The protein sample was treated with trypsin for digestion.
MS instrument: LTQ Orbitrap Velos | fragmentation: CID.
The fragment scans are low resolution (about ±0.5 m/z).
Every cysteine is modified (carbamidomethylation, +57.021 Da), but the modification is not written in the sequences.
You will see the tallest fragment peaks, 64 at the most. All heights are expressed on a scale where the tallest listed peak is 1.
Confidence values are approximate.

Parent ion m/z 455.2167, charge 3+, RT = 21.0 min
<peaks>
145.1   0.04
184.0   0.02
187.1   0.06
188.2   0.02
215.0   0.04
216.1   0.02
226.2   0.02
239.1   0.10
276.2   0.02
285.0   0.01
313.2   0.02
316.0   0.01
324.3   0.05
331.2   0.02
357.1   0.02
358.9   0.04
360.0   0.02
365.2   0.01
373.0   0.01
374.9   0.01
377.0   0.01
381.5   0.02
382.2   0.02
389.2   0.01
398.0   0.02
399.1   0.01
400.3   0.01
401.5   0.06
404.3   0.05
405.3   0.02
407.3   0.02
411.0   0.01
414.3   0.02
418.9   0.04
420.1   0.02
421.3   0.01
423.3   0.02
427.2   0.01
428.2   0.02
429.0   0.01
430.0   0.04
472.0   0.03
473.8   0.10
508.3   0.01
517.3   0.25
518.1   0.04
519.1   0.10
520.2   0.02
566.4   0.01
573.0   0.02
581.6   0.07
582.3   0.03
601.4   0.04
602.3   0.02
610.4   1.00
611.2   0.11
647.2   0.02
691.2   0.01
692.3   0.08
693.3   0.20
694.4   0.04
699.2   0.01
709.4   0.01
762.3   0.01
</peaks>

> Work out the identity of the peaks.
y3 +QTR at 404.3 | y4 +D at 519.1 | y8++ at 473.8 | y9++ +S at 517.3 | y11++ +GE at 610.4 | b2 +GS at 145.1 | y3 M+1 at 405.3 | y4 M+1 at 520.2

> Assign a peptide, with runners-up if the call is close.
GSGESALDKDQTR (99%)

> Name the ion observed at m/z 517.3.
m/z: 517.3 | Ion: y9++ | Description: the last 9 residues (SALDKDQTR), charge 2+

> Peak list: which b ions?
b2.

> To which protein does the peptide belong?
Outer-membrane porin E (oprE, Q88R99), residues 422 to 434.

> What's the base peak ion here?
Ion y11++ is the peak at m/z 610.4: the last 11 residues (GESALDKDQTR), charge 2+.